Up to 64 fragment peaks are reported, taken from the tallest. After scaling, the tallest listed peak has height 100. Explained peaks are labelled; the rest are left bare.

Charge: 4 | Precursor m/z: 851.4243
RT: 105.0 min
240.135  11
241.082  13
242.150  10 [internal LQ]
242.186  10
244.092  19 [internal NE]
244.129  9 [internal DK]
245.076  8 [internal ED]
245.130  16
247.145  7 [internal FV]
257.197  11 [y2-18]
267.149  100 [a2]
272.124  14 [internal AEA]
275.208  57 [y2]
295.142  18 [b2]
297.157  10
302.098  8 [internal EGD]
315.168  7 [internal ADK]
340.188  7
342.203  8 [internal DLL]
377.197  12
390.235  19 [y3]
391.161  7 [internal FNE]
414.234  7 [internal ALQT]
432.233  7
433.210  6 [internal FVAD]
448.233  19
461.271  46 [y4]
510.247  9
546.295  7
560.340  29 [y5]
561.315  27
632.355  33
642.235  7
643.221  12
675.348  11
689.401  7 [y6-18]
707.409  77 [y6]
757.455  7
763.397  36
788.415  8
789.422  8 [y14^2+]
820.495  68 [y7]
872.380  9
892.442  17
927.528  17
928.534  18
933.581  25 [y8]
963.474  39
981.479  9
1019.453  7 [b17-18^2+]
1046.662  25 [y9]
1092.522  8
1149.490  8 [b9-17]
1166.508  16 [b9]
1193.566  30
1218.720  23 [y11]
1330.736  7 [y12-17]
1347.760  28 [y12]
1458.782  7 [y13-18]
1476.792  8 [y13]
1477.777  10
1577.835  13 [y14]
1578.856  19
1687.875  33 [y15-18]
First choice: FFNEDEQKQFAEALQTEEGDLLLFVADKK - almost certain
Theoretical neutral mass: 3401.6667 Da | Error: +0.4 ppm | Intensity explained: 63% | Bonds covered: 14 of 28 | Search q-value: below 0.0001 | Species: Priestia megaterium
Another precursor seems to contribute: LKVPFISAGMDTVTEAEMAIAMAR (3+, m/z 851.43): b2 242.186, y3 377.197, y4 448.233, y5 561.315, y6 632.355, y7 763.397, y8 892.442, y9 963.474, y10 1092.522, y11 1193.566

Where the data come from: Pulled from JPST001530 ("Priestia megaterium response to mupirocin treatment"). The biological source of the sample is Priestia megaterium NBRC 15308 = ATCC 14581. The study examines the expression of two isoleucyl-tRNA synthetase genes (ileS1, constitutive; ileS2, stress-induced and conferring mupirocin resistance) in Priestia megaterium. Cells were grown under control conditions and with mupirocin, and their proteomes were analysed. Recorded for this sample: strain: NBRC 15308 (ATCC 14581). Digestion was done with trypsin. What were the spectra measured on? Q Exactive.